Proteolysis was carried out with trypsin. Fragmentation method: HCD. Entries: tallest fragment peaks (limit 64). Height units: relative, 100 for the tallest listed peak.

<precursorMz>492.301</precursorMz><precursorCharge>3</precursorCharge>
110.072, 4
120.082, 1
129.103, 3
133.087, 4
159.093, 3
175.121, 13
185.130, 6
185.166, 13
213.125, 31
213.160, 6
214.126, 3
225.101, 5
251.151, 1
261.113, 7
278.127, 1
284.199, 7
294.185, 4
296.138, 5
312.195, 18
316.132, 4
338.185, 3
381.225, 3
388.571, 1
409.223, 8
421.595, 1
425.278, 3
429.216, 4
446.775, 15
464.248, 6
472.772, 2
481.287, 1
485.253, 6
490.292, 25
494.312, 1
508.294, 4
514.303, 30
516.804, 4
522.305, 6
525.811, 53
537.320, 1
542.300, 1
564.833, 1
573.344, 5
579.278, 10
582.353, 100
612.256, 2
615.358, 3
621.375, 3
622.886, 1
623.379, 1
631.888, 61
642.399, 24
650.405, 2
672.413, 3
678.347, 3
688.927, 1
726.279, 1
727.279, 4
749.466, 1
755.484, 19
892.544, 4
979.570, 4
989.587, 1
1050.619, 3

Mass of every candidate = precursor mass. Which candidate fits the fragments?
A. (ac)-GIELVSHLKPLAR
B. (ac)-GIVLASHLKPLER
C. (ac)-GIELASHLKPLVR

(ac)-GIVLASHLKPLER, choice B.

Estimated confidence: very strong, 99%
Annotated peaks:
- 110.072: imm. H
- 175.121: y1
- 185.130: a2
- 185.166: internal-IV-CO
- 213.125: b2
- 213.160: internal-IV
- 214.126: b2 isotope
- 225.101: internal-SH
- 251.151: internal-HL
- 278.127: internal-ASH-H2O
- 284.199: a3
- 294.185: b3-H2O
- 296.138: internal-ASH
- 312.195: b3
- 338.185: internal-SHL
- 388.571: y10(3+)
- 409.223: internal-LASH
- 421.595: y11(3+)
- 425.278: b4
- 446.775: y7(2+)
- 481.287: y8-H2O(2+)
- 490.292: y8(2+)
- 514.303: y4
- 516.804: y9-H2O(2+)
- 525.811: y9(2+)
- 573.344: y10-H2O(2+)
- 582.353: y10(2+)
- 622.886: y11-H2O(2+)
- 623.379: y11-NH3(2+)
- 631.888: y11(2+)
- 642.399: y5
- 755.484: y6
- 892.544: y7
- 979.570: y8
- 1050.619: y9